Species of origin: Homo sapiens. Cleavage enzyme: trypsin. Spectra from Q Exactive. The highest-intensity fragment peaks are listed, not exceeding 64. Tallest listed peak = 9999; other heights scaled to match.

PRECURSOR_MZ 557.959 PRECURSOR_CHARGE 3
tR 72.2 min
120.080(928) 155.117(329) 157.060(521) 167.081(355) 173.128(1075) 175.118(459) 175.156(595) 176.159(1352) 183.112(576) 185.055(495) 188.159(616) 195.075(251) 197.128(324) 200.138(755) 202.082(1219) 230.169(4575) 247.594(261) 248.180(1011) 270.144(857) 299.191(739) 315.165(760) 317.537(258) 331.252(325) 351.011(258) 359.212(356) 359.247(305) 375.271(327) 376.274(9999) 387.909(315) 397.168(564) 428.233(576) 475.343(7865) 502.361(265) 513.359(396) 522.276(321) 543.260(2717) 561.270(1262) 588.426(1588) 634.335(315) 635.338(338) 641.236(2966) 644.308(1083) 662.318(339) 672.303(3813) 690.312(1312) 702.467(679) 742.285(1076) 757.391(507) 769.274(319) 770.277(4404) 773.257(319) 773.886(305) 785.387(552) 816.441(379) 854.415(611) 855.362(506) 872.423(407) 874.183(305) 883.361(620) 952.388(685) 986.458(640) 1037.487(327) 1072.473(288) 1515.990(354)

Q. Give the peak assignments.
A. 202.082 = int(SN) | 230.169 = tag ion | 315.165 = int(ISN) | 359.247 = y1-NH3 | 376.274 = y1 | 397.168 = b1 | 428.233 = b2-H3PO4 | 475.343 = y2 | 543.260 = b3-H3PO4 | 588.426 = y3 | 641.236 = b3 | 672.303 = b4-H3PO4 | 702.467 = y4 | 742.285 = a4 | 770.277 = b4 | 785.387 = b5-H3PO4 | 855.362 = a5 | 872.423 = b6-H3PO4 | 883.361 = b5 | 952.388 = b6-H2O | 986.458 = b7-H3PO4

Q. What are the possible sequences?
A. {"[+229.1629]-S[+79.9663]EDEISNLVK[+229.1629]": "99%"}

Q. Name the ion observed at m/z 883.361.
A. The annotation at m/z 883.361 is b5, which stands for the first 5 residues (SEDEI), charge 1+.

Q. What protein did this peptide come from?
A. Acetyl-CoA carboxylase 1 (ACACA, Q13085), residues 29 to 38.